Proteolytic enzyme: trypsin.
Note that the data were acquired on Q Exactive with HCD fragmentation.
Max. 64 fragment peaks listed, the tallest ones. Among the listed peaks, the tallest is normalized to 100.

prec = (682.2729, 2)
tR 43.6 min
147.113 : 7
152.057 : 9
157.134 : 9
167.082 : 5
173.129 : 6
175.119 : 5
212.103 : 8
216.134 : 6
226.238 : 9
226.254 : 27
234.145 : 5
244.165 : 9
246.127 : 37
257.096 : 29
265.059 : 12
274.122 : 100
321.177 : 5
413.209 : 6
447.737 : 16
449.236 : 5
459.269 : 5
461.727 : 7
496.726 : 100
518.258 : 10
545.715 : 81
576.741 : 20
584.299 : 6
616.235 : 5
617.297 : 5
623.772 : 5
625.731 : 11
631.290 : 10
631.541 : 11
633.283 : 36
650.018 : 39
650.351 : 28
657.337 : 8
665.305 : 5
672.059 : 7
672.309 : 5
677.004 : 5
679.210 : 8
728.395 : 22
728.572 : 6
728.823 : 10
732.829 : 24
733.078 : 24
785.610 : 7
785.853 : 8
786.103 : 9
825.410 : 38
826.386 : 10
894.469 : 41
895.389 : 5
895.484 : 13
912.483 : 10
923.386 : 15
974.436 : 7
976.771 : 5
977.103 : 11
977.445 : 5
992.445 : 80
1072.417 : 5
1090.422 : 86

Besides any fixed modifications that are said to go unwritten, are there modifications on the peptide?
Yep: carbamidomethylation on C2, phosphorylation on S4 and phosphorylation on S7.

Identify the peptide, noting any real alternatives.
#1 LC(+57.02)PS(+79.97)PLS(+79.97)QSSK (probable, 95%)

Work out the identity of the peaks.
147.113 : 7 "y1"
152.057 : 9 "?"
157.134 : 9 "?"
167.082 : 5 "?"
173.129 : 6 "?"
175.119 : 5 "?"
212.103 : 8 "?"
216.134 : 6 "y2-H2O"
226.238 : 9 "?"
226.254 : 27 "?"
234.145 : 5 "y2"
244.165 : 9 "?"
246.127 : 37 "a2"
257.096 : 29 "?"
265.059 : 12 "int. PS(+79.97)"
274.122 : 100 "b2"
321.177 : 5 "y3"
413.209 : 6 "?"
447.737 : 16 "?"
449.236 : 5 "y4"
459.269 : 5 "?"
461.727 : 7 "?"
496.726 : 100 "y9-H3PO4²⁺"
518.258 : 10 "y5-H3PO4"
545.715 : 81 "y9²⁺"
576.741 : 20 "y10-H3PO4²⁺"
584.299 : 6 "?"
616.235 : 5 "y5"
617.297 : 5 "?"
623.772 : 5 "?"
625.731 : 11 "y10²⁺"
631.290 : 10 "?"
631.541 : 11 "?"
633.283 : 36 "prec-H3PO4²⁺"
650.018 : 39 "?"
650.351 : 28 "?"
657.337 : 8 "?"
665.305 : 5 "?"
672.059 : 7 "?"
672.309 : 5 "?"
677.004 : 5 "?"
679.210 : 8 "?"
728.395 : 22 "y7-H3PO4"
728.572 : 6 "?"
728.823 : 10 "?"
732.829 : 24 "?"
733.078 : 24 "?"
785.610 : 7 "?"
785.853 : 8 "?"
786.103 : 9 "?"
825.410 : 38 "?"
826.386 : 10 "?"
894.469 : 41 "?"
895.389 : 5 "y8-H3PO4"
895.484 : 13 "?"
912.483 : 10 "?"
923.386 : 15 "?"
974.436 : 7 "?"
976.771 : 5 "?"
977.103 : 11 "?"
977.445 : 5 "?"
992.445 : 80 "y9-H3PO4"
1072.417 : 5 "y9-H2O"
1090.422 : 86 "y9"

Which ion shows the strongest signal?
The peak at m/z 496.726 is y9-H3PO4²⁺: the last 9 residues (PSPLSQSSK), charge 2+ after loss of phosphoric acid.

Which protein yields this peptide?
Protein IQ-DOMAIN 14 (IQD14, Q8LPG9), residues 495 to 505; number of other genes with the same peptide: 3.